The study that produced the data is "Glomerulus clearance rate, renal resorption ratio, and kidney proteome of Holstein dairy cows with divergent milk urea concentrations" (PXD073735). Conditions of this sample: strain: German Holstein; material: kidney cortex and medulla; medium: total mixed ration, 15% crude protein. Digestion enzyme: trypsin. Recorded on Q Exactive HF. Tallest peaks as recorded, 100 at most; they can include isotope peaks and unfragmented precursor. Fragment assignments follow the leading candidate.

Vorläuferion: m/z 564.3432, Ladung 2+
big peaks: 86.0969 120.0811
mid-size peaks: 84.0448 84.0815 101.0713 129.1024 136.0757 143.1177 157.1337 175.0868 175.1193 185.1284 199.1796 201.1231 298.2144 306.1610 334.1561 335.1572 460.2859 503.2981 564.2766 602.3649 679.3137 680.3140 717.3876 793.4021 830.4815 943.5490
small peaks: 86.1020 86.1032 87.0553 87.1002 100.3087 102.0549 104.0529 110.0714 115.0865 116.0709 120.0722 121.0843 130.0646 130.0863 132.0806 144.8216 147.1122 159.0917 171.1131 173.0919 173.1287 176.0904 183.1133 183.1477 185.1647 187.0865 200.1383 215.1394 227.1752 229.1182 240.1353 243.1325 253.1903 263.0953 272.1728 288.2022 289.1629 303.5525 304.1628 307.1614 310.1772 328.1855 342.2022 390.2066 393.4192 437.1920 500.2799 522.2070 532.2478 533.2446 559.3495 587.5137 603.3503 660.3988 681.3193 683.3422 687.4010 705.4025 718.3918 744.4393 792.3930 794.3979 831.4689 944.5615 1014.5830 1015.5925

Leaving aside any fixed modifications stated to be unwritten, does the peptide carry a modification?
No, none.

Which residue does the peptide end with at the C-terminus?
Arginine, written R.

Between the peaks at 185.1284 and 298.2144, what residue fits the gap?
The gap is 113.0860, which matches leucine or isoleucine (L/I), residue mass 113.0841.

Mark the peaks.
m/z 175.1193: y1 +R
m/z 289.1629: y2 +N
m/z 390.2066: y3 +T
m/z 503.2981: y4 +L
m/z 602.3649: y5 +V
m/z 717.3876: y6 +D
m/z 830.4815: y7 +L
m/z 943.5490: y8 +I
m/z 1014.5830: y9 +A
m/z 185.1284: b2 +IA
m/z 298.2144: b3 +I
m/z 157.1337: a2
m/z 199.1796: internal IL-CO
m/z 201.1231: internal LD-CO
m/z 215.1394: internal LT
m/z 227.1752: internal IL
m/z 229.1182: internal LD
m/z 328.1855: internal LDV
m/z 342.2022: internal ILD
m/z 86.0969: immonium L/I
m/z 87.0553: immonium N
m/z 718.3918: y6 13C
m/z 1015.5925: y9 13C

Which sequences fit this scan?
IAILDVLTNR
Assignment confidence: 0.99
Not ruled out: nothing close

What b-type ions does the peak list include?
b2 and b3.

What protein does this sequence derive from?
Annexin A9 (ANXA9, Q3ZC08), residues 62 to 71.

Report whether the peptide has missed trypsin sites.
There are none.